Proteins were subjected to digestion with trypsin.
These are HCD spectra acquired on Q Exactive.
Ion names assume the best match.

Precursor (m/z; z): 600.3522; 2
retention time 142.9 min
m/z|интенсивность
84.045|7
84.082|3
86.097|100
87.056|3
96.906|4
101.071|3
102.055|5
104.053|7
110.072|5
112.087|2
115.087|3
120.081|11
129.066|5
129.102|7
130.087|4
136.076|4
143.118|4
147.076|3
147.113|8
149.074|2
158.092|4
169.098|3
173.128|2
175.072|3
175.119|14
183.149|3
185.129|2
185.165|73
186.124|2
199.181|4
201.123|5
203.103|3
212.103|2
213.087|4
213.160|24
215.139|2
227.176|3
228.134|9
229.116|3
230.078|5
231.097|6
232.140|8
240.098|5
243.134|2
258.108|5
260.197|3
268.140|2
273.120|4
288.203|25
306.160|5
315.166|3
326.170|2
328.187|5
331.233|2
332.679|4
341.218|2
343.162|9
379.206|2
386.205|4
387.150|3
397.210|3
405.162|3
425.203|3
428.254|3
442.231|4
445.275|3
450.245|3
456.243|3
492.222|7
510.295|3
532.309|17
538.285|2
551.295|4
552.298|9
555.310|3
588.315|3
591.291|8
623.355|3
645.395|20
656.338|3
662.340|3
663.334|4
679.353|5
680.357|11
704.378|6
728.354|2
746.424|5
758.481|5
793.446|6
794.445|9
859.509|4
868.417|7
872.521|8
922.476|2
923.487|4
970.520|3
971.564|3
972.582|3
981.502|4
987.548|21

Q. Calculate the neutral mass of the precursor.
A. The neutral mass is 1198.690 Da, from (m/z − 1.00728) × 2.

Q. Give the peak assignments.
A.
147.113	y1+
260.197	y2+
331.233	y3+
445.275	y4+
532.309	y5+
645.395	y6+
758.481	y7+
872.521	y8+
987.548	y9+
213.160	b2+
328.187	b3+
442.231	b4+
555.310	b5+
129.102	y1-H2O+
130.087	y1-NH3+
428.254	y4-NH3+
970.520	y9-NH3+
425.203	b4-NH3+
538.285	b5-NH3+
923.487	b9-NH3+
185.165	a2+
173.128	LS-CO internal
185.129	AI internal
199.181	LL-CO internal
201.123	LS internal
227.176	LL internal
228.134	NL internal
229.116	LD internal
230.078	DN internal
273.120	SNA internal
315.166	LSN internal
341.218	NLL internal
343.162	LDN internal
386.205	LSNA internal
456.243	LDNL internal
84.082	immonium K-NH3
86.097	immonium L/I
87.056	immonium N

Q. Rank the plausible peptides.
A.
1. VLDNLLSNAIK (99%)